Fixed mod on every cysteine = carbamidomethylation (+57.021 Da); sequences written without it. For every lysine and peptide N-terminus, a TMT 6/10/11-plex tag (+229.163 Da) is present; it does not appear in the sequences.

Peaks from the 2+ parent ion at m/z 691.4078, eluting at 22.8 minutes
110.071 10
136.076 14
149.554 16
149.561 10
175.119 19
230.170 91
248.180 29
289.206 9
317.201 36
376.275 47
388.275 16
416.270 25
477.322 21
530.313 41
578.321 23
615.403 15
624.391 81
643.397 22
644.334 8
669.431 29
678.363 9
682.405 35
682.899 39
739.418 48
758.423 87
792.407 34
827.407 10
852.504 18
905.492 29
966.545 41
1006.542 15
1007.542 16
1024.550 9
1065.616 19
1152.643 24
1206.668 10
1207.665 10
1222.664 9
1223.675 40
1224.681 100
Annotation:
376.275 → y1 +K
477.322 → y2 +T
624.391 → y3 +F
739.418 → y4 +D
852.504 → y5 +I
966.545 → y6 +N
1065.616 → y7 +V
317.201 → b1 +S
416.270 → b2 +V
530.313 → b3 +N
643.397 → b4 +I
758.423 → b5 +D
905.492 → b6 +F
1006.542 → b7 +T
289.206 → a1
388.275 → a2
615.403 → a4
682.405 → precursor-H2O++
682.899 → precursor-NH3++
230.170 → intact tag
1007.542 → b7 isotope
Best match: SVNIDFTK - secure, 99%
Elemental formula: C57[13C]8H106N12[15N]2O18
Error: -0.6 ppm
Explained intensity: 65%
Bond coverage: 7 of 7
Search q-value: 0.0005
Taxon: Chaetomium thermophilum
Measured neutral mass: 1380.801 Da

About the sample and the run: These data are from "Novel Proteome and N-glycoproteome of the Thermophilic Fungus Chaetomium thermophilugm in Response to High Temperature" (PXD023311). In terms of species, the sample is from Thermochaetoides thermophila. Experimental condition: strain: CGMCC 3.17990; material: mycelium; medium: CCM medium; time: 3 days growth; temperature: 30, 50 and 55 °C mixed in one TMT set; fraction: 11. Digestion enzyme: trypsin. Setup: Q Exactive Plus, HCD.